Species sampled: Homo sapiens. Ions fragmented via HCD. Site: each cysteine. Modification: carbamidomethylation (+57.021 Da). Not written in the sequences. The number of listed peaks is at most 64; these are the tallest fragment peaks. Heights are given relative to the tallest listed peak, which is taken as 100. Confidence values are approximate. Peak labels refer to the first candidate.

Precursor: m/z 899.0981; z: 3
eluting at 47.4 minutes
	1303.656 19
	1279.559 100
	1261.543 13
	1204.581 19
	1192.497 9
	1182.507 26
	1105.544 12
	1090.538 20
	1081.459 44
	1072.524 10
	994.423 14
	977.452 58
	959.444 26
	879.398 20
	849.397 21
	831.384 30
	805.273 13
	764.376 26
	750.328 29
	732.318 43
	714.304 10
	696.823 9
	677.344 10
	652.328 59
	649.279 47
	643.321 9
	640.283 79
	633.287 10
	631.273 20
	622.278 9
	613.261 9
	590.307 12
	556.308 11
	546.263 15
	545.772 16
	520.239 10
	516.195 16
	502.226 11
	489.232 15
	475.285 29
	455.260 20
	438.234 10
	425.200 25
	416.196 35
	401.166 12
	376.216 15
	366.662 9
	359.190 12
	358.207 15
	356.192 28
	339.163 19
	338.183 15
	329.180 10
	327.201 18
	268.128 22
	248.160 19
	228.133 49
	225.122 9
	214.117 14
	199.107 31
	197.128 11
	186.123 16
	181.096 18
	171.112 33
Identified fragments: [(248.160, "y2"), (376.216, "y3"), (475.285, "y4"), (590.307, "y5"), (677.344, "y6"), (764.376, "y7"), (879.398, "y8"), (994.423, "y9"), (1081.459, "y10"), (1182.507, "y11"), (1279.559, "y12"), (640.283, "y12++"), (696.823, "y13++"), (199.107, "b2"), (520.239, "b5"), (649.279, "b6"), (750.328, "b7"), (849.397, "b8"), (977.452, "b9"), (1090.538, "b10"), (1204.581, "b11"), (1303.656, "b12"), (358.207, "y3-H2O"), (359.190, "y3-NH3"), (1261.543, "y12-H2O"), (181.096, "b2-H2O"), (268.128, "b3-H2O"), (502.226, "b5-H2O"), (631.273, "b6-H2O"), (732.318, "b7-H2O"), (831.384, "b8-H2O"), (959.444, "b9-H2O"), (1072.524, "b10-H2O"), (171.112, "a2"), (186.123, "internal-NV-CO"), (214.117, "internal-NV"), (228.133, "internal-VQ"), (327.201, "internal-INV"), (329.180, "internal-TVQ"), (356.192, "internal-QIN"), (401.166, "internal-PTSD"), (455.260, "internal-VQIN"), (516.195, "internal-PTSDD")]
Likeliest peptide: PTSSFETVQINVIPTSDDSSDVQTK (confident, 99%)
Formula: C114H183N29O46
Monoisotopic mass: 2694.2872 Da
Precursor mass error: -5.5 ppm
Explained intensity: 77%
Backbone bonds with an ion: 20 of 24
Source protein: Cyclic AMP-dependent transcription factor ATF-6 beta (ATF6B, Q99941)
Position in protein: 140-164
Species: Homo sapiens
Order not shown by the fragments: P1-T2, S3-F5, T24-K25